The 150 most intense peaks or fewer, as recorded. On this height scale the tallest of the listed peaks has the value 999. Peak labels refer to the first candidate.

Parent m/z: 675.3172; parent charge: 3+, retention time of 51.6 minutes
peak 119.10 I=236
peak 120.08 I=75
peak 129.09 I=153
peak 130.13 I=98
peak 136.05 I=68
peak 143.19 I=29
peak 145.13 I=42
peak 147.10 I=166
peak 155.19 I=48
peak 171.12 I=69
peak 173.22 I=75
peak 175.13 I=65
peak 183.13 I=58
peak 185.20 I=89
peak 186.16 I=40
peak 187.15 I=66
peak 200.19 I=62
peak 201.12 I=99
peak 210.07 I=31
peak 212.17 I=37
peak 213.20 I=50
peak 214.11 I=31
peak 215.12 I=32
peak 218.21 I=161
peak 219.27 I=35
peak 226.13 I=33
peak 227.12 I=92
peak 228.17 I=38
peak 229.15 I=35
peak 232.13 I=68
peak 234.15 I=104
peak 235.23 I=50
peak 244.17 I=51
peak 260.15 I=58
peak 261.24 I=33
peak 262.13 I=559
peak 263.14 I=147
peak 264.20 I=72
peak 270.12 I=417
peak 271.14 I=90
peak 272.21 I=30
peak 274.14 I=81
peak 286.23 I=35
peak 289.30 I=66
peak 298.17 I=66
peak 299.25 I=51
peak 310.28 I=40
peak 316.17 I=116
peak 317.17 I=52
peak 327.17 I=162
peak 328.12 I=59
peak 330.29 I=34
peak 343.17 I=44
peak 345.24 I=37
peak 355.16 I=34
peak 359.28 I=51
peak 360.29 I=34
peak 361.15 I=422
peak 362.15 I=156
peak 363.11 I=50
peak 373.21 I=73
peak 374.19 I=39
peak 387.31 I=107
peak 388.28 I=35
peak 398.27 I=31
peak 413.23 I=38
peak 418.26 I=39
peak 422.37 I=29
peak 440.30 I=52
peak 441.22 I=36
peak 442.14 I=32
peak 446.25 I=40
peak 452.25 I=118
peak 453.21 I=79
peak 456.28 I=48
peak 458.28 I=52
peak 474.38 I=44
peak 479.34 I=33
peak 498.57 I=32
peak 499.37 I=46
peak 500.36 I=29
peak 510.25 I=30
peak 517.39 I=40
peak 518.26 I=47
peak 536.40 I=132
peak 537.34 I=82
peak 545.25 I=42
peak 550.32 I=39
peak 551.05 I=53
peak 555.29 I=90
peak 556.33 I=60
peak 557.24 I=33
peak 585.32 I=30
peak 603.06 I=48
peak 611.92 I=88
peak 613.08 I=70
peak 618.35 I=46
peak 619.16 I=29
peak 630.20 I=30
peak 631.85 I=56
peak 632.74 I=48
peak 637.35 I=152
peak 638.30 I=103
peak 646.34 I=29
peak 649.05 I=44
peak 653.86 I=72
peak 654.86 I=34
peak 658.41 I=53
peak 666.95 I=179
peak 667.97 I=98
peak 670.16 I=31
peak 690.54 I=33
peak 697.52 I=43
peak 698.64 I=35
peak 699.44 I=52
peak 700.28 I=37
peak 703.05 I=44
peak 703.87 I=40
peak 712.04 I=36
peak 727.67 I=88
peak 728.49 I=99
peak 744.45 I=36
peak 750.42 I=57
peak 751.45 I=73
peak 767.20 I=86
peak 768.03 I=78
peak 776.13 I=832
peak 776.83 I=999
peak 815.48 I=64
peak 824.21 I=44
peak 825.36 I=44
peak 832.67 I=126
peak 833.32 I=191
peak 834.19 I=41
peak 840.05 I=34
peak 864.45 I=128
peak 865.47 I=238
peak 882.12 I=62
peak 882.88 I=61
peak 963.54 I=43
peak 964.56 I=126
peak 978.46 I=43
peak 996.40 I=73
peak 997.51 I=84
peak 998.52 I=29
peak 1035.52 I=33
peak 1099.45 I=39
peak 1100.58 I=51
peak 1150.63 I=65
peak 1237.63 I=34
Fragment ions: 147.10 y(1), 218.21 y(2), 452.25 y(4), 996.40 y(9), 727.67 y(14)(2+), 776.13 y(15)(2+), 832.67 y(16)(2+), 555.29 y(16)(3+), 262.13 b(2), 361.15 b(3), 129.09 y(1)-18, 201.12 y(2)-17, 234.15 a(2), 136.05 imm Y
Candidate peptides:
1. TC(cam)VLPGGDIDGSREDYAAK (0.99)
Mods: carbamidomethylation on C2 | Formula: C84H134N24O32S | Calculated monoisotopic mass: 2022.9317 Da | Observed mass: 2022.930 Da

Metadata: Experimental condition: organism: Salmonella enterica serovar Typhimurium; material: cells; medium: M9CA medium with glucose. The proteins underwent trypsin digestion. Tandem mass spectra were obtained on Orbitrap Fusion Lumos. Fragment m/z values are accurate only to about 0.5.